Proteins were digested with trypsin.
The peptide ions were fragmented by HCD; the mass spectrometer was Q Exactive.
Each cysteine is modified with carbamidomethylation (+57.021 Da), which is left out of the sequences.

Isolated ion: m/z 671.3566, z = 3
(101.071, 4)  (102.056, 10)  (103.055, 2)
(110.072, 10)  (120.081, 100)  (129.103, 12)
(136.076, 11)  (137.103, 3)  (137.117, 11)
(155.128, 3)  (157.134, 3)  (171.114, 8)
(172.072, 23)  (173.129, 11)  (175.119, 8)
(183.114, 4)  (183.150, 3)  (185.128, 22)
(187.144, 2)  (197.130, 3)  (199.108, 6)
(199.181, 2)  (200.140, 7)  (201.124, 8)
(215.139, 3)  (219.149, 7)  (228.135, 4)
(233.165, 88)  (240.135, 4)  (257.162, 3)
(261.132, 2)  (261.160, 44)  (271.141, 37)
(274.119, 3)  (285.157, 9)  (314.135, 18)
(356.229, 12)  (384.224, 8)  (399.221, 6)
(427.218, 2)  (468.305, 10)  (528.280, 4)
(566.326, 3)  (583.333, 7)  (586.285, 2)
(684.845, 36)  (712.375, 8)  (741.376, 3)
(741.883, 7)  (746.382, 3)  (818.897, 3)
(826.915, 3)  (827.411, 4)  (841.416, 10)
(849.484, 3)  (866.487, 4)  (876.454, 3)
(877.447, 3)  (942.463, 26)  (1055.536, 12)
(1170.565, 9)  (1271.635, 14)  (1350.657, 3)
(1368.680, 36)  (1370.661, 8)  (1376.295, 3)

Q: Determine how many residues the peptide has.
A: 17 residues long.

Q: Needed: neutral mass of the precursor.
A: The expression (m/z − 1.00728) × 3 evaluates to 2011.048 Da.

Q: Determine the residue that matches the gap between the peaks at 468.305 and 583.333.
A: The distance between the peaks is 115.028, which fits the residue mass of aspartate (D), 115.027.

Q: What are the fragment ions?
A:
ion	m/z
imm(E)	102.056
imm(F)	120.081
internal PT-CO	171.114
internal GN	172.072
y1+	185.128
internal IT-CO	187.144
internal IT-H2O	197.130
internal PT	199.108
internal NL-CO	200.140
internal IT	215.139
internal NL	228.135
a2+	233.165
b2+	261.160
internal VGN	271.141
internal GNL	285.157
internal PTD	314.135
internal VGNL	384.224
internal LPTD	427.218
y3+	468.305
y8++	528.280
y4+	583.333
y11++	684.845
y5+	712.375
y12++	741.376
y14++	826.915
y14++ isotope	827.411
y6+	841.416
y15++	876.454
y7+	942.463
y8+	1055.536
y9+	1170.565
y10+	1271.635
y11-H2O+	1350.657
y11+	1368.680

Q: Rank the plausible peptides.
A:
1. LFVGNLPTDITEEDFK[+8.0142]R[+10.0083] (very strong)

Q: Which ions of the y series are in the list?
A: y1, y3, y4, y5, y6, y7, y8, y9, y10, y11, y12, y14 and y15.

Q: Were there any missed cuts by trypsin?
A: No.

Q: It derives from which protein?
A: Paraspeckle component 1 (PSPC1, Q8WXF1, Homo sapiens), residues 84 to 100.

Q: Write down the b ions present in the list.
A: b2.